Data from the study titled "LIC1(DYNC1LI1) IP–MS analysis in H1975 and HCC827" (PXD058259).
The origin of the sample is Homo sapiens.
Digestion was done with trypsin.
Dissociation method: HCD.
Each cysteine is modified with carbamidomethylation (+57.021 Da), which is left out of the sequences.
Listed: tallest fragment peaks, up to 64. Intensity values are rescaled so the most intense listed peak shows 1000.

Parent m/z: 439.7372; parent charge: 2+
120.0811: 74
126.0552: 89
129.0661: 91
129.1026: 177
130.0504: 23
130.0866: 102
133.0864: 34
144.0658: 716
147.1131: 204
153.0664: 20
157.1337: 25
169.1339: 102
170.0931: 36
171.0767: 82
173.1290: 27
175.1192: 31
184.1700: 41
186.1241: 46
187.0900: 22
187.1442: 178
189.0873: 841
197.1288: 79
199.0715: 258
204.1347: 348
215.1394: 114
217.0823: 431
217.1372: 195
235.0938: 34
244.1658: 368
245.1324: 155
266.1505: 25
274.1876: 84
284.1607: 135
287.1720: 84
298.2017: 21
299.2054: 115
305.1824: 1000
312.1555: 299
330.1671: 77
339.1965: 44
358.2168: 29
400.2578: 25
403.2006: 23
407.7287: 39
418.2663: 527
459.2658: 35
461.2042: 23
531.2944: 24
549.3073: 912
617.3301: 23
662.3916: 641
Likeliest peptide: ESLMTLGK (75%) / other (25%)
Fragment ions: 147.1131 y1; 204.1347 y2; 418.2663 y4; 549.3073 y5; 662.3916 y6; 217.0823 b2; 330.1671 b3; 461.2042 b4; 129.1026 y1-H2O; 130.0866 y1-NH3; 186.1241 y2-H2O; 400.2578 y4-H2O; 531.2944 y5-H2O; 266.1505 y5-H2O++; 199.0715 b2-H2O; 312.1555 b3-H2O; 189.0873 a2; 187.1442 int(TL-CO); 197.1288 int(TL-H2O); 215.1394 int(TL); 217.1372 int(LM-CO); 245.1324 int(LM); 403.2006 int(MTLG); 459.2658 int(LMTL)